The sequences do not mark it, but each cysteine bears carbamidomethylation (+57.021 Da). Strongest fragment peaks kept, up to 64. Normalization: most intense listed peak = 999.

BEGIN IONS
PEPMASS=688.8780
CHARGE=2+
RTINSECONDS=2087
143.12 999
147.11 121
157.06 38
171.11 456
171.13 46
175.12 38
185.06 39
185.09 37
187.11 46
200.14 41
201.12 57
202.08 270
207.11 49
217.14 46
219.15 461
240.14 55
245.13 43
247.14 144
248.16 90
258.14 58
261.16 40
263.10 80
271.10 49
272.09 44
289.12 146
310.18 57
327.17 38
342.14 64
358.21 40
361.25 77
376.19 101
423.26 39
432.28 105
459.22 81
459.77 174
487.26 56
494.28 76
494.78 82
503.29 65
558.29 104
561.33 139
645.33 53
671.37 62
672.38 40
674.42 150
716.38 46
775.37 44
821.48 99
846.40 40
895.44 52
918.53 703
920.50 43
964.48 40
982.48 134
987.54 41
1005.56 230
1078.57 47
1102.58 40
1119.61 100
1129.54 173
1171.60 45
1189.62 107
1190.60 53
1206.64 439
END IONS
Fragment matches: {"147.11": "y1+ +K", "248.16": "y2+ +T", "361.25": "y3+ +L", "432.28": "y4+ +A", "561.33": "y5+ +E", "674.42": "y6+ +L", "821.48": "y7+ +F", "918.53": "y8+ +P", "459.77": "y8++", "1005.56": "y9+ +S", "503.29": "y9++", "1119.61": "y10+ +N", "1206.64": "y11+ +S", "171.11": "b2+ +AV", "258.14": "b3+ +S", "459.22": "b5+ +NS", "987.54": "y9-H2O+", "494.28": "y9-H2O++", "1102.58": "y10-NH3+", "1189.62": "y11-NH3+", "240.14": "b3-H2O+", "143.12": "a2+", "185.09": "internal SP", "187.11": "internal VS", "202.08": "internal SN", "217.14": "internal PF-CO", "245.13": "internal PF", "261.16": "internal FL", "271.10": "internal SNS-H2O", "289.12": "internal SNS", "358.21": "internal PFL", "487.26": "internal PFLE", "558.29": "internal PFLEA", "494.78": "y9-H2O++ iso1"}
Suggested sequence: AVSNSPFLEALTK
Certainty: 0.99
Mods: none
Elemental formula: C62H101N15O20
Monoisotopic mass: 1375.7347 Da
Precursor error: +4.9 ppm
Bond coverage: 11 of 12
Residues whose order the peaks leave open: A1-V2

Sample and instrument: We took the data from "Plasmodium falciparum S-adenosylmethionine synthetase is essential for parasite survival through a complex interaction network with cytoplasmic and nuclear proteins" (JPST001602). Experimental condition: organism: Plasmodium falciparum; strain: NF54; extract: streptavidin pull-down of biotinylated proteins; method: nanoLC-MS/MS Orbitrap Exploris 480 DDA positive mode. Protein cleavage by trypsin. The spectra were recorded with HCD fragmentation.